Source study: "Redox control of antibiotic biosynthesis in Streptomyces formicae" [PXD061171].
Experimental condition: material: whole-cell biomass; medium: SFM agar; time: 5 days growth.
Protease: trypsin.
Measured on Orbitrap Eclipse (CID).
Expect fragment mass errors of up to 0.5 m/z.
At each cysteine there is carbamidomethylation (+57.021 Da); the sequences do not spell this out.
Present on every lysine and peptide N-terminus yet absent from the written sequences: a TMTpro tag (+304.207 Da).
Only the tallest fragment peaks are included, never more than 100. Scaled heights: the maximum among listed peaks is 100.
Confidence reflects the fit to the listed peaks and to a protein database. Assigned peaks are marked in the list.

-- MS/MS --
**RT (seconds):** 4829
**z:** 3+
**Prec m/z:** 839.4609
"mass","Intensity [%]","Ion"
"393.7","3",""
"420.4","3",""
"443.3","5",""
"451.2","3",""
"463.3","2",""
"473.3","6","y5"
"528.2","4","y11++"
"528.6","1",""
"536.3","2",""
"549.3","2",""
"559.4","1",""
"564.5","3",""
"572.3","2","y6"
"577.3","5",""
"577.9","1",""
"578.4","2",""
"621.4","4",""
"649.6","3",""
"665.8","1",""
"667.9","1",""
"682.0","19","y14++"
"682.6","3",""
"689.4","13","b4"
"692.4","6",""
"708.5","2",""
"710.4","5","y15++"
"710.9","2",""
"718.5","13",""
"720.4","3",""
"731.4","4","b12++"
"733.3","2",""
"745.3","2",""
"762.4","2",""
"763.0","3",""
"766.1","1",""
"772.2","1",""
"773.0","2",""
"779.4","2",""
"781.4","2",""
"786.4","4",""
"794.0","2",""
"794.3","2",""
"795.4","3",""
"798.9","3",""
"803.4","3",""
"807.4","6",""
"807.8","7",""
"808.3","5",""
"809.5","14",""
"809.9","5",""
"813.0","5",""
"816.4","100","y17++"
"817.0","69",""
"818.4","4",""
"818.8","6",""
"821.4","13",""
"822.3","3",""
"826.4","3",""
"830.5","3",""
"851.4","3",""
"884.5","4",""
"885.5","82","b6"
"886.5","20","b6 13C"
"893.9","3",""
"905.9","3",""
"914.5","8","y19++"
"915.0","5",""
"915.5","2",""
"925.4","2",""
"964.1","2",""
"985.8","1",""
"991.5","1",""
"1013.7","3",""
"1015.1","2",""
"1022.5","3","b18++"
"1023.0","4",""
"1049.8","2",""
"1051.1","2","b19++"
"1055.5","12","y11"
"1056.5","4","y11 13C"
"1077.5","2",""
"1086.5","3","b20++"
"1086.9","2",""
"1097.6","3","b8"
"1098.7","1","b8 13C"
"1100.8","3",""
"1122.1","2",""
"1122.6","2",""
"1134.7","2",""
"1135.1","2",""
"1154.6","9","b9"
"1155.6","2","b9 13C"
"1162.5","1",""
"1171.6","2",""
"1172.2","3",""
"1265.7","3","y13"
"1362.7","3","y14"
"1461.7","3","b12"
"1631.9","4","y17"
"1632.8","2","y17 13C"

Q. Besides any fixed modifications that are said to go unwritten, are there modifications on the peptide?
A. None.

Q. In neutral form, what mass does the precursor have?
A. The expression (m/z − 1.00728) × 3 evaluates to 2515.361 Da.

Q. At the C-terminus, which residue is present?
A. Arginine, written R.

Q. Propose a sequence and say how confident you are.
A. SAPEPVPDGPPLPDGTLVGAAVR (firm, 99%)

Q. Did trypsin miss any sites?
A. No missed cleavages.

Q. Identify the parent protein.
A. Putative DNA-binding protein (KY5_3644, A0A291QAL0), residues 717 to 739.

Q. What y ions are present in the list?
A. y5, y6, y11, y13, y14, y15, y17 and y19.